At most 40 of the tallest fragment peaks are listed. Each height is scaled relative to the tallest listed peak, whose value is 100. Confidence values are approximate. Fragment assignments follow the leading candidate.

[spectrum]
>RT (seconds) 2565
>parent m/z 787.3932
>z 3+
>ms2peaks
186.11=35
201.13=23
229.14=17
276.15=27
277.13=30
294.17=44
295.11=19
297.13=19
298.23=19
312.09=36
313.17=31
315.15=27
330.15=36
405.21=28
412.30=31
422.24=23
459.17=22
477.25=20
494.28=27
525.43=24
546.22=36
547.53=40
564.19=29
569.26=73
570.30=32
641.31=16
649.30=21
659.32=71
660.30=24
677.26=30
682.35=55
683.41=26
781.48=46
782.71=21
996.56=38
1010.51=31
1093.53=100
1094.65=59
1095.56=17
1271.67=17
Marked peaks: 201.13 [a2]; 229.14 [b2]; 276.15 [y2-H2O]; 277.13 [y2-NH3]; 294.17 [y2]; 312.09 [b3-H2O]; 330.15 [b3]; 405.21 [y3-NH3]; 422.24 [y3]; 459.17 [b4-H2O]; 477.25 [b4]; 546.22 [b5-H2O]; 547.53 [y9(2+)]; 564.19 [b5]; 569.26 [y4]; 570.30 [y4 isotope]; 649.30 [a6]; 659.32 [b6-H2O]; 660.30 [b6-H2O isotope]; 677.26 [b6]; 682.35 [y5]; 683.41 [y5 isotope]; 781.48 [y6]; 996.56 [y8]; 1010.51 [b9]; 1093.53 [y9]; 1094.65 [y9 isotope]
Suggested sequence: PMTFSIFEGQEPSQVIFQFK, probability 99%
Molecular formula: C111H162N24O31S
Theoretical neutral mass: 2359.1559 Da
Matched intensity: 77%
Bonds covered: 13 of 19
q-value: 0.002
Protein match: Cadherin-17 (Cdh17, Q9R100)
Position in protein: 32-51
Species: Mus musculus
Neutral mass: 2359.158 Da
Stretches of unproven order: P1-M2, F7-G9, Q10-E11, S13-Q14, F19-K20

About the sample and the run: The sample material stems from Mus musculus. Protease for the digest: trypsin. Spectra were acquired by HCD fragmentation; the instrument was Orbitrap Fusion Lumos. The fragment scans are low resolution (about ±0.5 m/z).